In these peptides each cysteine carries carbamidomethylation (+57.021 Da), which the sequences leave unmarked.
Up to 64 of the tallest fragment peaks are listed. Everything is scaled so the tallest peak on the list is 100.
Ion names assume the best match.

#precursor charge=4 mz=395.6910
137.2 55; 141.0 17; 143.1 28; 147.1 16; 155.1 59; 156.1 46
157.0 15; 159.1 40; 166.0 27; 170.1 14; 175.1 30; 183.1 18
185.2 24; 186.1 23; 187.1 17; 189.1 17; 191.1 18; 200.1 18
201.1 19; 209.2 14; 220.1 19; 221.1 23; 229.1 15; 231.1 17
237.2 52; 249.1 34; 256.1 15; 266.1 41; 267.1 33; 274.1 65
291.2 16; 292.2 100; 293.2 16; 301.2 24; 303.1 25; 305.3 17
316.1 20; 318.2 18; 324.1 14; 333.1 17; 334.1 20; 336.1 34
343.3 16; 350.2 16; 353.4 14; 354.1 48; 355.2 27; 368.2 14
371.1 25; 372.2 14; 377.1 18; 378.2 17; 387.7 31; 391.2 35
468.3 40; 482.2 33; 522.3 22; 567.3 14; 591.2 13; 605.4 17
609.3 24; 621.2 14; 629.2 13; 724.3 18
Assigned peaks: y1 +K[Label:13C(6)15N(2)] (155.1); y2 +H (292.2); y3 +V (391.2); y4 +M (522.3); y5 +S (609.3); y5^2 (305.3); y6 +D (724.3); b3 +SEH (354.1); b4 +Q (482.2); b5 +F (629.2); y1-H2O (137.2); y2-H2O (274.1); b3-H2O (336.1); a2 (189.1)
Plausible peptides:
* SEHQFNIDSMVHK[Label:13C(6)15N(2)] [0.99]
PTMs: a heavy SILAC label on K13; Error: +0.5 ppm; Explained intensity: 33%; Backbone bonds with an ion: 9 of 12; Organism: Homo sapiens; Observed mass: 1578.735 Da; Order not shown by the fragments: S1-H3, N6-I7

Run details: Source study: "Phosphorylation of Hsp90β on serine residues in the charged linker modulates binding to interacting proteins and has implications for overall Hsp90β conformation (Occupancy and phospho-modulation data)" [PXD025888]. The sample analysed here came from Homo sapiens. Which instrument? Orbitrap Fusion. MS2 resolution: low (0.5 m/z tolerance).